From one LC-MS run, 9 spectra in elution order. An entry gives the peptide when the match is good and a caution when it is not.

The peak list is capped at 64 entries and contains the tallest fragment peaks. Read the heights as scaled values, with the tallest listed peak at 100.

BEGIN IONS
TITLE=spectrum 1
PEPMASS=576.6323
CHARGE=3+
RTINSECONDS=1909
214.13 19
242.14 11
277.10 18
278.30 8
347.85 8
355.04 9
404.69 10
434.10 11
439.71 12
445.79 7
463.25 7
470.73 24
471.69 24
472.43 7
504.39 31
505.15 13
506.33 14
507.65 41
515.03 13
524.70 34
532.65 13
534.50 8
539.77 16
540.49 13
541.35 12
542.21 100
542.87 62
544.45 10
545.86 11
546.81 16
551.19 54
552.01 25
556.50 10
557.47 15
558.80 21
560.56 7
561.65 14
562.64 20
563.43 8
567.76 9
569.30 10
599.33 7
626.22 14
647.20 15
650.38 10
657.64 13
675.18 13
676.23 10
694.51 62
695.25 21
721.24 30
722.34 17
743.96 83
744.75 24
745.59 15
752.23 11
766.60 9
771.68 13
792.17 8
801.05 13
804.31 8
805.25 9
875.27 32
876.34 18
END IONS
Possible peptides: {"[+57.0215]-ALVHERDEAAYGALR": 0.60, "anything else": 0.40}
Peak labels: y13++ at 743.96; y12++ at 694.51; b8++ at 504.39; y7+ or b13++ at 721.24; a2+ at 214.13; b9++ at 539.77; b7++ at 439.71; b2+ at 242.14; y6+ at 650.38; y12+++ at 463.25

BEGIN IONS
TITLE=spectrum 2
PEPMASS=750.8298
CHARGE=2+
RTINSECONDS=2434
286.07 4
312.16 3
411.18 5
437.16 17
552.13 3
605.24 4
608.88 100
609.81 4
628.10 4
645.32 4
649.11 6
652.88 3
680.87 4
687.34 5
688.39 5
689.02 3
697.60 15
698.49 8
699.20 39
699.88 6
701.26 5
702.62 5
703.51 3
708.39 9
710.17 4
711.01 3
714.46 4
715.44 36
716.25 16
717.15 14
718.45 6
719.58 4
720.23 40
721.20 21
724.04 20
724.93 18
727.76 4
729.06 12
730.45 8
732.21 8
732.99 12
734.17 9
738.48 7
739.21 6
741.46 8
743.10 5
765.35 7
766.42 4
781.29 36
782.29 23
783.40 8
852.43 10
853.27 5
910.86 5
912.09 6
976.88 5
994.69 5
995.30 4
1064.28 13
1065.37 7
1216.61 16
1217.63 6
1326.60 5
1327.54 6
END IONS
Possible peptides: {"RYTM[+57.0215]GDAPDFDR": 0.35, "RYTMGD[+57.0215]APDFDR": 0.10, "anything else": 0.55}
Positional isomers that this scan does not fully resolve.
Peak labels for the first candidate: b4+ at 608.88; y6+ at 720.23; b6+ at 781.29; b6+ isotope at 782.29; y6+ isotope at 721.20; y3+ at 437.16; b9+ at 1064.28; b7+ at 852.43; b9+ isotope at 1065.37; y11-NH3+ at 1327.54; b7+ isotope at 853.27; b4+ isotope at 609.81; y4+ at 552.13

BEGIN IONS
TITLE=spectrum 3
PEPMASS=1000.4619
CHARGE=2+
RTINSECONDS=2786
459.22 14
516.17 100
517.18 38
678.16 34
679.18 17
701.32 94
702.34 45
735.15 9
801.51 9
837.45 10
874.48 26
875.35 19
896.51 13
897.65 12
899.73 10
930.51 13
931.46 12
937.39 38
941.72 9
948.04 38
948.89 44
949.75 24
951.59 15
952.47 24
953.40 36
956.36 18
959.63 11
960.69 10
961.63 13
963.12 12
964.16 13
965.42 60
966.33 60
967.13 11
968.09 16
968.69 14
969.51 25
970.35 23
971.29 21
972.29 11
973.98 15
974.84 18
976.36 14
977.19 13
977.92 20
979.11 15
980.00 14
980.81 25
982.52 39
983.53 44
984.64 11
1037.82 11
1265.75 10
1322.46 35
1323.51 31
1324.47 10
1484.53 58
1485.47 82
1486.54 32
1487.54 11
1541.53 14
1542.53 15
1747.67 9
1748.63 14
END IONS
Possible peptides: {"HDPSLQPWSASYD[+57.0215]PGSAK": 0.20, "HDPSLQPWSASYDPGSAK[+57.0215]": 0.05, "anything else": 0.75}
Positional isomers that this scan does not fully resolve.
Peak labels for the first candidate: y12+ at 1322.46; b6+ at 678.16; y12+ isotope at 1323.51; y16++ at 874.48; y9+ at 952.47; b6+ isotope at 679.18; b13+ isotope at 1542.53; y5+ at 459.22; b13+ at 1541.53; y16+ at 1747.67

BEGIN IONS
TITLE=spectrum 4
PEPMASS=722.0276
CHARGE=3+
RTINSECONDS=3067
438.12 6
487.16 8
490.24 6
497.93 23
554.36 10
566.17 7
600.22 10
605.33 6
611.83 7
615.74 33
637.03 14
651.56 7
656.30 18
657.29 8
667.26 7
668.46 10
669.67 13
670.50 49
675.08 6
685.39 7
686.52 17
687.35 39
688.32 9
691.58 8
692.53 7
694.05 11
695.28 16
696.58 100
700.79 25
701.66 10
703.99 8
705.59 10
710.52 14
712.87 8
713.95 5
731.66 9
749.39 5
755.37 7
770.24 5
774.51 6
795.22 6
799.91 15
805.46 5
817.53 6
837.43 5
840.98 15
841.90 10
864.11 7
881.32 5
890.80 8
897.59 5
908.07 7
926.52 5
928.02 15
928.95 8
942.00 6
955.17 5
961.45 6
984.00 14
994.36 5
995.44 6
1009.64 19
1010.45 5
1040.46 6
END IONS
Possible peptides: {"[+57.0215]-RSEPEPQILDFQTQQYK": 0.70, "anything else": 0.30}
Peak labels: b8++ at 497.93; b16++ at 1009.64; b5+ at 656.30; b13++ at 799.91; b15++ at 928.02; b9++ at 554.36; b5+ isotope at 657.29; b10++ at 611.83; y5+ at 667.26; y4+ at 566.17; b11++ at 685.39; y3+ at 438.12; b12++ at 749.39; b8+ at 994.36; b7+ at 881.32

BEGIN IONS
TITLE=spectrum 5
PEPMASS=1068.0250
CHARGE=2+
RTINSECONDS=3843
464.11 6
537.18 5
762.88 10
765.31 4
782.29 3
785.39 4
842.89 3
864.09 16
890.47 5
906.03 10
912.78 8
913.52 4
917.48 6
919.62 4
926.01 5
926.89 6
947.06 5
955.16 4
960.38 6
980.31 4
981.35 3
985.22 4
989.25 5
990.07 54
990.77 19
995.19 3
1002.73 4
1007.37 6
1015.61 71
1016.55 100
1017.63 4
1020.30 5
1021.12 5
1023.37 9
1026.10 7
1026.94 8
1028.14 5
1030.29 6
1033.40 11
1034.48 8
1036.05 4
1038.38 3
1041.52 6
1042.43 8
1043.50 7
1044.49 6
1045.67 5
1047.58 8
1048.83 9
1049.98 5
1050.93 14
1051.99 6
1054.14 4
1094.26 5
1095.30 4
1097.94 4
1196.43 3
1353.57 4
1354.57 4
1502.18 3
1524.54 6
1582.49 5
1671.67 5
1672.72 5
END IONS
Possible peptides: {"[+57.0215]-GAVVGIDLGTTNSC[+57.0215]VAVMEGK": 0.40, "anything else": 0.60}
Peak labels: b11-H2O+ at 1023.37; b11+ at 1041.52; y4+ at 464.11; y18++ at 926.01; b17+ isotope at 1672.72; b17+ at 1671.67; y13+ isotope at 1354.57; y13+ at 1353.57; y9+ at 980.31

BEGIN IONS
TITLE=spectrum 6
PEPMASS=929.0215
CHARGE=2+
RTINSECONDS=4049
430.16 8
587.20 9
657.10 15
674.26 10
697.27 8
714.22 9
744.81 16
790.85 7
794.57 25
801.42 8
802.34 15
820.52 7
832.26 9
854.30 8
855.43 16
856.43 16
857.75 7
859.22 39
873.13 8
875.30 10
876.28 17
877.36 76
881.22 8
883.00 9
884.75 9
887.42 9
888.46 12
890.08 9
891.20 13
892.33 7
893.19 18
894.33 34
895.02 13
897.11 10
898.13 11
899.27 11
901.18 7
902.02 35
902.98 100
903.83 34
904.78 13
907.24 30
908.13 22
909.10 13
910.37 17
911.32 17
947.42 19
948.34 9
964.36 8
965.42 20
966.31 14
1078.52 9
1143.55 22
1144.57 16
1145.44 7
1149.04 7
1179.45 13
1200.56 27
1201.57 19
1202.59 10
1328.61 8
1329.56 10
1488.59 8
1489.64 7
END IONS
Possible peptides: {"[+57.0215]-VLVC[+57.0215]GAGPVGM[+15.9949]VTLLVAK": 0.35, "anything else": 0.65}
Peak labels: y12+ at 1200.56; y16++ at 794.57; y11+ at 1143.55; y9+ at 947.42; y12+ isotope at 1201.57; b9+ at 910.37; y15++ at 744.81; y11+ isotope at 1144.57; b6+ at 657.10; b7+ at 714.22; y9+ isotope at 948.34; y15+ at 1488.59; y4+ at 430.16; y14+ at 1328.61; y15+ isotope at 1489.64

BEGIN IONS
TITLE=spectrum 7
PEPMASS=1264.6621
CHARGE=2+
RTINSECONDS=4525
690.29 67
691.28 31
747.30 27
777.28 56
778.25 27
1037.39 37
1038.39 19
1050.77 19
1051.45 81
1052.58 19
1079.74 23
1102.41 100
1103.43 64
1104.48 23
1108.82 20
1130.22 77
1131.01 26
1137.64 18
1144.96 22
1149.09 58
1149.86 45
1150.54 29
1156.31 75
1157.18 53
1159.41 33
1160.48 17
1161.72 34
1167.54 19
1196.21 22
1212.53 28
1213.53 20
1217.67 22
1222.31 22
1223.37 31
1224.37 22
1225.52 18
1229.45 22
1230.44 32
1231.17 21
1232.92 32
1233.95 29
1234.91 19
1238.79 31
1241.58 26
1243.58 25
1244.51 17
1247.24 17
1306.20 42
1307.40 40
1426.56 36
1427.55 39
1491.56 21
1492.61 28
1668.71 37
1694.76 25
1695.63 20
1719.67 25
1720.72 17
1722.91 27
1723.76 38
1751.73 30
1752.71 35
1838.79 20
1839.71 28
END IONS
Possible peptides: {"[+57.0215]-LAADPSVVNLGQGFPDISPPSYVK": 0.35, "anything else": 0.65}
Peak labels: y10+ at 1102.41; y20++ at 1051.45; y6+ at 690.29; y10+ isotope at 1103.43; y7+ at 777.28; b14+ isotope at 1427.55; b10+ at 1037.39; b14+ at 1426.56; b17+ isotope at 1752.71; y6+ isotope at 691.28; b17+ at 1751.73; b18+ isotope at 1839.71; y7+ isotope at 778.25; y14+ at 1491.56; b18+ at 1838.79; b10+ isotope at 1038.39

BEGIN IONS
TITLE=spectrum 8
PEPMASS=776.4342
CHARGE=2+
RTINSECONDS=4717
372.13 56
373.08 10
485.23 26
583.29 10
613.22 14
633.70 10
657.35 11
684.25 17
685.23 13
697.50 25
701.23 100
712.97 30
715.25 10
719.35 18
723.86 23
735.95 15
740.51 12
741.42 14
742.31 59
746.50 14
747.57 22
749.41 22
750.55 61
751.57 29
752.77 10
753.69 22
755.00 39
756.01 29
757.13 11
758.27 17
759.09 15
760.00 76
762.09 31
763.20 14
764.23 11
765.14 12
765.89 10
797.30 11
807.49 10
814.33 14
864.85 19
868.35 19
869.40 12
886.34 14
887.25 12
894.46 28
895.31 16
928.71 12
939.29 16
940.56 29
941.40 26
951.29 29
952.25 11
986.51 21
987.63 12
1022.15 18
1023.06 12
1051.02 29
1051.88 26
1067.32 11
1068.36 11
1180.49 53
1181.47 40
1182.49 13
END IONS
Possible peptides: unassigned

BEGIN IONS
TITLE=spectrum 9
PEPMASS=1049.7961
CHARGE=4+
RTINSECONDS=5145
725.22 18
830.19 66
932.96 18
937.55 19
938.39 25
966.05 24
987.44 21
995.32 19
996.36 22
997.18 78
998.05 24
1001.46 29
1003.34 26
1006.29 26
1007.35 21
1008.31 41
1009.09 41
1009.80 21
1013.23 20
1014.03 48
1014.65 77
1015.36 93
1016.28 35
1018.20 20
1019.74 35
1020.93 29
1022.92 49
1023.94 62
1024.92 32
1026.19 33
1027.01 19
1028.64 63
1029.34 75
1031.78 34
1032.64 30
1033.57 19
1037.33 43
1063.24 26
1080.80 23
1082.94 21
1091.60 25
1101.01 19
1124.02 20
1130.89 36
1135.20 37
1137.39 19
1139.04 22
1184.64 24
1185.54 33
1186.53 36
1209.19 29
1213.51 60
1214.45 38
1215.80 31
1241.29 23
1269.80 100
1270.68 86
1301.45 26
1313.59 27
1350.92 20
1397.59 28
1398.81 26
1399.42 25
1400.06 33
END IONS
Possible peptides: none found

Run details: Sample details: material: liver. The digesting enzyme was trypsin. Ion dissociation was performed by CID. MS2 resolution: low (0.5 m/z tolerance).